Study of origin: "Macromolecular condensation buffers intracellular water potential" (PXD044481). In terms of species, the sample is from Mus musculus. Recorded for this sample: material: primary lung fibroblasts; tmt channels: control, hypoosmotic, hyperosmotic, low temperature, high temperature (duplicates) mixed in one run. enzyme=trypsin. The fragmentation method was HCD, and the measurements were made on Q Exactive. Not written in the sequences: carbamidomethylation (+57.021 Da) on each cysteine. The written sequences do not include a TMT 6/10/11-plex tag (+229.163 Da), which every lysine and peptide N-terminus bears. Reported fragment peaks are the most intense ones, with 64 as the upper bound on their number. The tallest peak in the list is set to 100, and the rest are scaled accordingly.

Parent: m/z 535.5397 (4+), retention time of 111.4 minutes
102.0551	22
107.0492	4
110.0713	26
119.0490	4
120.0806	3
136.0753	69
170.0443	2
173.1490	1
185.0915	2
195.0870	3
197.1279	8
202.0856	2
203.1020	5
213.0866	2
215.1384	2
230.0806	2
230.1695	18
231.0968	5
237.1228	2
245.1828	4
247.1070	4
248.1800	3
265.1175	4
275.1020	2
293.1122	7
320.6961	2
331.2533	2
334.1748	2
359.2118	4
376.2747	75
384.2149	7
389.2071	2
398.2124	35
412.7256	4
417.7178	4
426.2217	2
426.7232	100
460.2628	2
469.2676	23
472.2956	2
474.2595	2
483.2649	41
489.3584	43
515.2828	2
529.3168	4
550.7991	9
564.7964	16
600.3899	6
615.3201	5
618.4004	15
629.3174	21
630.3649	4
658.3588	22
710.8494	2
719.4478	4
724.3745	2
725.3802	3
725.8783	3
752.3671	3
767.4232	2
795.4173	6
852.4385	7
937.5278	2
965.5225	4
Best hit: ELGEHGLYEYTELK
Reliability: 0.99
Elemental formula: C92[13C]8H153N19[15N]2O30 | Monoisotopic mass: 2138.1301 Da | Precursor mass error: -0.2 ppm | Bond coverage: 13 of 13 | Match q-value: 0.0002 | Order not shown by the fragments: none
Ions assigned:
102.0551	22 [Imm-E]
107.0492	4 [?]
110.0713	26 [Imm-H]
119.0490	4 [?]
120.0806	3 [?]
136.0753	69 [Imm-Y]
170.0443	2 [?]
173.1490	1 [?]
185.0915	2 [?]
195.0870	3 [internal-HG]
197.1279	8 [?]
202.0856	2 [?]
203.1020	5 [internal-TE-CO]
213.0866	2 [internal-TE-H2O]
215.1384	2 [?]
230.0806	2 [?]
230.1695	18 [intact tag]
231.0968	5 [internal-TE]
237.1228	2 [internal-YT-CO]
245.1828	4 [y_2^2+]
247.1070	4 [internal-YT-H2O]
248.1800	3 [?]
265.1175	4 [internal-YT]
275.1020	2 [internal-YE-H2O]
293.1122	7 [internal-YE]
320.6961	2 [?]
331.2533	2 [?]
334.1748	2 [internal-GLY]
359.2118	4 [b_1]
376.2747	75 [y_1]
384.2149	7 [?]
389.2071	2 [b_5-H2O^2+]
398.2124	35 [b_5^2+]
412.7256	4 [?]
417.7178	4 [b_6-H2O^2+]
426.2217	2 [?]
426.7232	100 [b_6^2+]
460.2628	2 [?]
469.2676	23 [?]
472.2956	2 [b_2]
474.2595	2 [b_7-H2O^2+]
483.2649	41 [b_7^2+]
489.3584	43 [y_2]
515.2828	2 [?]
529.3168	4 [b_3]
550.7991	9 [?]
564.7964	16 [b_8^2+]
600.3899	6 [y_3-H2O]
615.3201	5 [?]
618.4004	15 [y_3]
629.3174	21 [b_9^2+]
630.3649	4 [a_4]
658.3588	22 [b_4]
710.8494	2 [b_10^2+]
719.4478	4 [y_4]
724.3745	2 [?]
725.3802	3 [?]
725.8783	3 [?]
752.3671	3 [b_11-H2O^2+]
767.4232	2 [a_5]
795.4173	6 [b_5]
852.4385	7 [b_6]
937.5278	2 [a_7]
965.5225	4 [b_7]